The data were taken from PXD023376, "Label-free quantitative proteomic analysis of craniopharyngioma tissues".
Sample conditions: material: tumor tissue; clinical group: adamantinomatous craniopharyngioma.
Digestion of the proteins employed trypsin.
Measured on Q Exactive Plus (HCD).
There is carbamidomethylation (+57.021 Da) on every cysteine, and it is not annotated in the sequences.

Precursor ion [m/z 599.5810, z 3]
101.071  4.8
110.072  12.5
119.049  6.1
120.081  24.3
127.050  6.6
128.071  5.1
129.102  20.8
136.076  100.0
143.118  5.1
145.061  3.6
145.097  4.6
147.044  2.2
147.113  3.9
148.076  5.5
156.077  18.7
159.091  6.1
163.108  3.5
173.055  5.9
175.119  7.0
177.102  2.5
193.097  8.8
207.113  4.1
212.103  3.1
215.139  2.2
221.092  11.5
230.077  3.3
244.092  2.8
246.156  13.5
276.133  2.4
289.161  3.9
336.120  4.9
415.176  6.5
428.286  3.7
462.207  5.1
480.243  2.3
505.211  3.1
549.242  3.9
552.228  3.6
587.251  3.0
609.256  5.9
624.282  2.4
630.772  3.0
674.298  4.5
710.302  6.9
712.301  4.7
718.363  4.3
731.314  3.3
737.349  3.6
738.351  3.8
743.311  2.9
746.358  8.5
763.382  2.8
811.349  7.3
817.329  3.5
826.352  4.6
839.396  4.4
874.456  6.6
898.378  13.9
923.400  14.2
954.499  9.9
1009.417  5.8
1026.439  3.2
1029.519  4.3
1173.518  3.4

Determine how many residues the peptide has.
The peptide is 17 residues long.

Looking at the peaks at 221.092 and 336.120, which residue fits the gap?
Gap: 115.028 | Match: aspartate (D) | Residue mass: 115.027

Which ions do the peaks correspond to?
m/z 101.071: Q immonium
m/z 110.072: H immonium
m/z 120.081: F immonium
m/z 127.050: internal-GS-18
m/z 136.076: Y immonium
m/z 145.061: internal-GS
m/z 156.077: y1
m/z 173.055: internal-GD
m/z 193.097: a2
m/z 221.092: b2
m/z 230.077: internal-GDG
m/z 276.133: internal-FQ
m/z 336.120: b3
m/z 415.176: y3
m/z 505.211: y9-17^2+
m/z 552.228: y4
m/z 587.251: y10^2+
m/z 609.256: y5
m/z 630.772: y11^2+
m/z 674.298: y12^2+
m/z 710.302: y6
m/z 731.314: y14^2+
m/z 811.349: y7
m/z 817.329: y16^2+
m/z 898.378: y8
m/z 1009.417: y9-17
m/z 1026.439: y9
m/z 1173.518: y10

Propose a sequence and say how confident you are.
YGDGGSSFQSTTGHCVH [99%]

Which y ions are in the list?
y1, y3, y4, y5, y6, y7, y8, y9, y10, y11, y12, y14 and y16.

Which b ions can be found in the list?
b2 and b3.